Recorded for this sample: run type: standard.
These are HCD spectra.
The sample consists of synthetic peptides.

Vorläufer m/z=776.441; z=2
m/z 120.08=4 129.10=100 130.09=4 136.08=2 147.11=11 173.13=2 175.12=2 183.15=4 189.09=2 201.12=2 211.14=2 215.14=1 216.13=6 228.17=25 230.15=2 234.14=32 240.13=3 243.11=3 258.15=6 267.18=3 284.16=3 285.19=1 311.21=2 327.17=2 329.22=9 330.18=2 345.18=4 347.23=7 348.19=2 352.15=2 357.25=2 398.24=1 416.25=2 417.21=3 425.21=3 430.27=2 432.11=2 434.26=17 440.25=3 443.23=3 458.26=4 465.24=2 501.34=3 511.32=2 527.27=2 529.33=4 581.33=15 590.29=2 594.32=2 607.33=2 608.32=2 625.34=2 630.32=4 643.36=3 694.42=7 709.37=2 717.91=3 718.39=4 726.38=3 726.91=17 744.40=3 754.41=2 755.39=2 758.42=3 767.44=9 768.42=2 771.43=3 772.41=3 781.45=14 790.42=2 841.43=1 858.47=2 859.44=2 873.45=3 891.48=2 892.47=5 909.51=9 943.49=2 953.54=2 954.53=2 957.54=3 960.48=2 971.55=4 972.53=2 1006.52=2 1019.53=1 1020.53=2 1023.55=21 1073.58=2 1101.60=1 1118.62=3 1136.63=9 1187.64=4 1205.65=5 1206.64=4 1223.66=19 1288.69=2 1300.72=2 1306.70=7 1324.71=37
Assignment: VKTSLNQSLFSISK, 99%
Molecular formula: C69H118N18O22; Explained intensity: 81%; Bond coverage: 13 of 13; Observed mass: 1550.867 Da; Order not shown by the fragments: none
Fragment assignments: 147.11 is y1; 234.14 is y2; 347.23 is y3; 434.26 is y4; 581.33 is y5; 694.42 is y6; 781.45 is y7; 909.51 is y8; 1023.55 is y9; 1136.63 is y10; 1223.66 is y11; 1324.71 is y12; 726.91 is y13²⁺; 228.17 is b2; 329.22 is b3; 416.25 is b4; 529.33 is b5; 771.43 is b7; 858.47 is b8; 971.55 is b9; 1118.62 is b10; 1205.65 is b11; 129.10 is y1-H2O; 130.09 is y1-NH3; 216.13 is y2-H2O; 892.47 is y8-NH3; 1006.52 is y9-NH3; 1206.64 is y11-NH3; 1306.70 is y12-H2O; 717.91 is y13-H2O²⁺; 718.39 is y13-NH3²⁺; 211.14 is b2-NH3; 311.21 is b3-H2O; 398.24 is b4-H2O; 511.32 is b5-H2O; 754.41 is b7-NH3; 953.54 is b9-H2O; 954.53 is b9-NH3; 1101.60 is b10-NH3; 1187.64 is b11-H2O; 594.32 is b11-H2O²⁺; 1300.72 is b12-H2O; 501.34 is a5; 767.44 is p-H2O²⁺; 173.13 is internal SL-CO; 189.09 is internal TS; 201.12 is internal SL; 230.15 is internal KT; 243.11 is internal NQ; 330.18 is internal SLF-H2O; 348.19 is internal SLF; 430.27 is internal KTSL; 443.23 is internal SLNQ; 120.08 is imm. F